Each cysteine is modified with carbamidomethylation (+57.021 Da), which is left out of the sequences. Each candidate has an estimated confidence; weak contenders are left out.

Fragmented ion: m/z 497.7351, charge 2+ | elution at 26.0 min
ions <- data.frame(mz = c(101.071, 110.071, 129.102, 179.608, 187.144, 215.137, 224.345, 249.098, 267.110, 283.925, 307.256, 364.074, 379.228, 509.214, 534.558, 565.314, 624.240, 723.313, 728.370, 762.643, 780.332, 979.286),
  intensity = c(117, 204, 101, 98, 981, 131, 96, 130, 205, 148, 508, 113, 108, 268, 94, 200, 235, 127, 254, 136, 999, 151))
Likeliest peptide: TLGVDSCSR
Confidence: confident
PTMs: only the fixed ones; Molecular formula: C38H67N13O16S; Calculated monoisotopic mass: 993.4549 Da; Explained intensity: 51%; Bond coverage: 4 of 8; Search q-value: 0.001
Ions assigned:
| m/z | ion |
|---|---|
| 509.214 | y4 |
| 624.240 | y5 |
| 723.313 | y6 |
| 780.332 | y7 |
| 215.137 | b2 |
| 187.144 | a2 |

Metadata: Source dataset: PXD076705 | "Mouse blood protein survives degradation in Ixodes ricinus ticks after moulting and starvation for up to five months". Sampled organism(s): Ixodes ricinus. Recorded for this sample: material: whole tick protein extract (pooled ticks). Digest: trypsin. MS instrument: Q Exactive HF | fragmentation: HCD.